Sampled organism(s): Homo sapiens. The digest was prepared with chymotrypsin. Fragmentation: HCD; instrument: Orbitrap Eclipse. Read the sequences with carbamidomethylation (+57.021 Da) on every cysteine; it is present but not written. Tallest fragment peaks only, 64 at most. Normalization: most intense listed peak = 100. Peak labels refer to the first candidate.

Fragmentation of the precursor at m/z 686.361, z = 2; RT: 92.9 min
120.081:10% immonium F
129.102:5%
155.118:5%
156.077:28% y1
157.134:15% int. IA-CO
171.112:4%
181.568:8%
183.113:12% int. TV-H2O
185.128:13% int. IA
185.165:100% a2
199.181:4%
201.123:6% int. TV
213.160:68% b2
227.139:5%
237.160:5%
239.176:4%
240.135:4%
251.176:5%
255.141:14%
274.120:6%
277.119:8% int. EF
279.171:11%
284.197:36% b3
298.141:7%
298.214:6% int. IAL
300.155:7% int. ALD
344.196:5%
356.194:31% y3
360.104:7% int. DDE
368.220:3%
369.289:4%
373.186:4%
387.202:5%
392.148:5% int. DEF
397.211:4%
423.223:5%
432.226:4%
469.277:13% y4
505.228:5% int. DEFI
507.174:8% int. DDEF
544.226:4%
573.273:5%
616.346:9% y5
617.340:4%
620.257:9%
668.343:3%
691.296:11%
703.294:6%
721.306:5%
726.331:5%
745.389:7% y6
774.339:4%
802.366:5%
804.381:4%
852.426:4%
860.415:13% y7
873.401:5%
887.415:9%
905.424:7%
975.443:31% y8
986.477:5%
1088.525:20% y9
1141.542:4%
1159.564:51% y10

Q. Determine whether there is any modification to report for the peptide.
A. No, there is none to report.

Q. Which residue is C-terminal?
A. H (histidine).

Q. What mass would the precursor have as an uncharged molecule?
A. Take the m/z, subtract 1.00728, multiply what remains by 2, and you get 1370.707 Da.

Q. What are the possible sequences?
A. {"VIALDDEFITVH": "almost certain, 99%"}

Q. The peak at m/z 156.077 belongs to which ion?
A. The annotation at m/z 156.077 is y1, which stands for the last residue (H), charge 1+.

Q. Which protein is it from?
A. Transforming growth factor-beta receptor-associated protein 1 (TGFBRAP1, Q8WUH2), residues 260 to 271.

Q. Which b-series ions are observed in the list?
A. b2 and b3.

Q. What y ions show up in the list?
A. y1, y3, y4, y5, y6, y7, y8, y9 and y10.